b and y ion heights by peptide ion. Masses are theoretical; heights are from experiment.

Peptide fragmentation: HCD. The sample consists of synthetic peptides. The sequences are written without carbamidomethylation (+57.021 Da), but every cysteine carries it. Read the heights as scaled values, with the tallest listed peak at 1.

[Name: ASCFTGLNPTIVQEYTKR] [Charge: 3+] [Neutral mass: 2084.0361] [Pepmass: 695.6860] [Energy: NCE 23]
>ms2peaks
159.076/0.070 b2;
175.119/0.060 y1;
319.107/0.190 b3;
466.175/0.080 b4;
567.223/0.080 b5;
624.245/0.020 b6;
674.865/0.890 y11 2+;
731.407/0.130 y12 2+;
737.329/0.140 b7;
759.917/0.610 y13 2+;
810.441/1.000 y14 2+;
883.975/0.820 y15 2+;
963.991/0.180 y16 2+;
1348.722/0.110 y11

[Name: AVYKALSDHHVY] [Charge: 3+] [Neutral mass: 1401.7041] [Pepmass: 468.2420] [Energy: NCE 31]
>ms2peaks
171.113/0.560 b2;
182.081/1.000 y1;
278.137/0.080 y4 2+;
281.150/0.260 y2;
334.176/0.050 b3;
335.651/0.030 y5 2+;
379.167/0.080 y6 2+;
418.208/0.330 y3;
435.709/0.050 y7 2+;
471.227/0.130 y8 2+;
493.259/0.050 b9 2+;
533.308/0.130 b5;
535.275/0.480 y9 2+;
555.267/0.300 y4;
561.788/0.310 b10 2+;
611.322/0.070 b11 2+;
616.807/0.720 y10 2+;
646.392/0.050 b6;
666.341/0.120 y11 2+;
670.294/0.080 y5;
757.326/0.240 y6;
848.451/0.040 b8;
870.410/0.170 y7;
941.448/0.470 y8;
985.510/0.210 b9;
1069.542/0.050 y9

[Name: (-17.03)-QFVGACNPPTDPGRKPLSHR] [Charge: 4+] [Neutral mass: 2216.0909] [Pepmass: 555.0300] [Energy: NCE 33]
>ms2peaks
175.119/0.070 y1;
259.108/0.030 b2;
349.877/0.100 y9 3+;
358.176/0.140 b3;
399.210/0.010 y3;
415.198/0.170 b4;
454.253/0.090 y12 3+;
486.235/0.050 b5;
486.604/0.540 y13 3+;
524.312/1.000 y9 2+;
524.618/0.010 y14 3+;
577.962/0.020 y15 3+;
581.826/0.040 y10 2+;
609.347/0.040 y5;
632.349/0.070 y11 2+;
680.876/0.360 y12 2+;
729.402/0.670 y13 2+;
740.836/0.020 b14 2+;
786.424/0.130 y14 2+;
866.439/0.020 y15 2+;
1047.617/0.020 y9

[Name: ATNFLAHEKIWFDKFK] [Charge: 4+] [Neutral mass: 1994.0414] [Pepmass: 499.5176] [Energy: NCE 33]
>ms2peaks
147.113/0.580 y1;
173.092/0.760 b2;
287.135/0.200 b3;
294.181/0.840 y2;
342.689/0.120 y5 2+;
422.276/0.660 y3;
435.729/0.160 y6 2+;
459.915/0.130 y10 3+;
483.594/0.310 y11 3+;
521.289/0.280 y12 3+;
537.303/0.530 y4;
556.319/0.180 y8 2+;
570.312/0.370 y13 3+;
608.326/0.180 y14 3+;
684.372/0.720 y5;
689.369/0.810 y10 2+;
724.888/0.900 y11 2+;
729.880/0.130 b12 2+;
781.430/1.000 y12 2+;
854.964/0.430 y13 2+;
870.451/0.970 y6;
983.535/0.400 y7;
1111.630/0.240 y8;
1240.672/0.210 y9

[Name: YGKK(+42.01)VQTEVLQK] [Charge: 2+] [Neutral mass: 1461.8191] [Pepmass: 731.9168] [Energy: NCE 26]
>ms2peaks
147.113/0.240 y1;
221.092/0.020 b2;
275.171/0.370 y2;
349.187/0.260 b3;
388.255/0.410 y3;
487.324/0.260 y4;
488.759/0.080 b8 2+;
519.293/0.790 b4;
538.293/0.200 b9 2+;
594.835/0.150 b10 2+;
616.366/0.150 y5;
618.361/0.610 b5;
621.874/0.910 y10 2+;
650.385/0.530 y11 2+;
658.864/0.170 b11 2+;
717.414/0.360 y6;
746.420/0.200 b6;
845.473/0.690 y7;
847.467/0.060 b7;
944.541/1.000 y8;
976.510/0.210 b8;
1075.578/0.370 b9;
1114.647/0.740 y9;
1188.662/0.500 b10;
1242.742/0.020 y10;
1316.721/0.190 b11

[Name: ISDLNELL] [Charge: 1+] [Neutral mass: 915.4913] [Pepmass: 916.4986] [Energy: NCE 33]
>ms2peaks
132.102/0.020 y1;
201.123/0.240 b2;
245.186/0.110 y2;
316.150/1.000 b3;
429.234/0.210 b4;
543.277/0.210 b5;
672.320/0.700 b6;
785.404/0.110 b7

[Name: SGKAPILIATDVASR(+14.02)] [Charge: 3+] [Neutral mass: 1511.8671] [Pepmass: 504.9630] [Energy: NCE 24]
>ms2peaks
189.135/0.020 y1;
273.156/0.020 b3;
276.167/0.060 y2;
331.677/0.080 y6 2+;
334.211/0.130 b7 2+;
344.193/0.030 b4;
347.204/0.220 y3;
367.196/0.040 y7 2+;
390.753/0.330 b8 2+;
423.738/0.040 y8 2+;
426.271/0.170 b9 2+;
446.272/0.230 y4;
476.795/0.060 b10 2+;
534.308/0.060 b11 2+;
554.330/0.250 b6;
561.299/0.350 y5;
662.347/0.650 y6;
667.414/1.000 b7;
733.384/0.530 y7;
780.498/0.240 b8;
846.468/0.120 y8;
851.535/0.070 b9;
1067.609/0.040 b11

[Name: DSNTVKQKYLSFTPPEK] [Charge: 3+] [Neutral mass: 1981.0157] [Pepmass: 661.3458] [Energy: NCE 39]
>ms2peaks
147.113/0.180 y1;
187.108/0.100 y3 2+;
203.066/0.070 b2;
276.155/0.050 y2;
317.109/0.040 b3;
373.208/0.300 y3;
403.208/0.020 y7 2+;
418.157/0.100 b4;
470.261/1.000 y4;
517.225/0.020 b5;
571.309/0.120 y5;
718.377/0.030 y6;
773.379/0.060 b7;
805.409/0.160 y7;
918.493/0.060 y8;
1081.556/0.030 y9

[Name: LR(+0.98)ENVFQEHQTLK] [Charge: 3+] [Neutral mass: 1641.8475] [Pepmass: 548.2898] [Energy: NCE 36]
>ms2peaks
147.113/0.490 y1;
260.197/0.190 y2;
271.176/0.180 b2;
313.685/0.060 y5 2+;
361.245/0.250 y3;
400.219/0.020 b3;
442.235/0.070 y7 2+;
489.303/0.250 y4;
514.262/0.050 b4;
515.769/0.490 y8 2+;
565.304/0.190 y9 2+;
613.330/0.070 b5;
622.325/0.160 y10 2+;
626.362/0.540 y5;
686.846/0.250 y11 2+;
692.336/0.040 b11 2+;
748.878/0.020 b12 2+;
755.405/0.530 y6;
883.463/0.520 y7;
1030.532/1.000 y8;
1129.600/0.150 y9;
1243.643/0.060 y10

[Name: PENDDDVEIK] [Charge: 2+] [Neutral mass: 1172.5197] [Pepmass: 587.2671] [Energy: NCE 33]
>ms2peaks
147.113/1.000 y1;
227.103/0.805 b2;
260.197/0.908 y2;
341.146/0.184 b3;
389.239/0.264 y3;
456.173/0.218 b4;
488.308/0.345 y4;
571.199/0.195 b5;
603.335/0.184 y5;
686.226/0.356 b6;
718.362/0.207 y6;
785.295/0.115 b7;
833.389/0.207 y7;
914.337/0.218 b8;
947.432/0.931 y8;
1076.474/0.667 y9

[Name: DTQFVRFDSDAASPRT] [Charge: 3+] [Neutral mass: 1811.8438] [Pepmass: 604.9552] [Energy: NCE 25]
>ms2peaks
187.113/0.010 y3 2+;
217.082/0.230 b2;
230.629/0.030 y4 2+;
266.148/0.020 y5 2+;
301.666/0.020 y6 2+;
345.140/0.160 b3;
359.180/0.020 y7 2+;
373.219/0.200 y3;
374.193/0.010 b6 2+;
402.696/0.010 y8 2+;
460.251/0.400 y4;
492.209/0.120 b4;
505.241/0.040 b8 2+;
531.289/0.520 y5;
533.744/0.030 y10 2+;
548.757/0.030 b9 2+;
591.277/0.050 b5;
602.326/0.250 y6;
606.270/0.110 b10 2+;
611.794/0.340 y11 2+;
641.789/0.100 b11 2+;
661.328/0.490 y12 2+;
677.307/0.030 b12 2+;
717.353/0.110 y7;
734.863/1.000 y13 2+;
747.378/0.040 b6;
798.892/0.530 y14 2+;
804.385/0.090 y8;
894.447/0.010 b7;
919.412/0.020 y9;
1009.474/0.040 b8;
1066.480/0.020 y10;
1096.506/0.020 b9;
1211.533/0.040 b10;
1282.570/0.010 b11

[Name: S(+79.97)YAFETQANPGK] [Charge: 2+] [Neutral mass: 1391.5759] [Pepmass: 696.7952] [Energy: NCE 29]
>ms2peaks
147.113/0.100 y1;
204.134/0.070 y2;
301.187/0.700 y3;
331.069/0.260 b2;
402.106/0.500 b3;
415.230/0.170 y4;
486.267/0.140 y5;
496.246/0.040 y9 2+;
531.764/0.020 y10 2+;
614.326/0.120 y6;
715.373/0.460 y7;
844.416/0.520 y8;
991.484/1.000 y9;
1062.521/0.260 y10

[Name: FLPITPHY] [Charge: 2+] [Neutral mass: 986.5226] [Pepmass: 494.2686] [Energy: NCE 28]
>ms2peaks
182.081/0.020 y1;
261.160/0.130 b2;
319.140/0.150 y2;
364.192/1.000 y6 2+;
416.193/0.300 y3;
517.241/0.160 y4;
630.325/0.080 y5;
727.377/0.540 y6

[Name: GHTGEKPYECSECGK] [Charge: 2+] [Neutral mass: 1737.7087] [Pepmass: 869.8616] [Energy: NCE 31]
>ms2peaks
147.113/0.050 y1;
195.088/0.620 b2;
204.134/0.120 y2;
296.135/0.350 b3;
353.157/0.070 b4;
364.165/0.330 y3;
482.199/0.320 b5;
493.208/0.050 y4;
580.240/0.110 y5;
610.294/0.320 b6;
623.761/0.020 b11 2+;
629.266/0.030 y10 2+;
688.283/0.050 b12 2+;
707.347/0.020 b7;
722.298/0.050 y12 2+;
740.270/0.160 y6;
768.298/0.050 b13 2+;
772.821/0.440 y13 2+;
796.809/0.060 b14 2+;
841.351/0.080 y14 2+;
999.453/0.080 b9;
1032.376/0.070 y8;
1129.429/1.000 y9;
1159.484/0.040 b10;
1246.516/0.050 b11;
1257.524/0.200 y10;
1375.558/0.120 b12;
1386.566/0.040 y11;
1443.588/0.280 y12;
1535.589/0.040 b13;
1544.636/0.200 y13;
1592.610/0.020 b14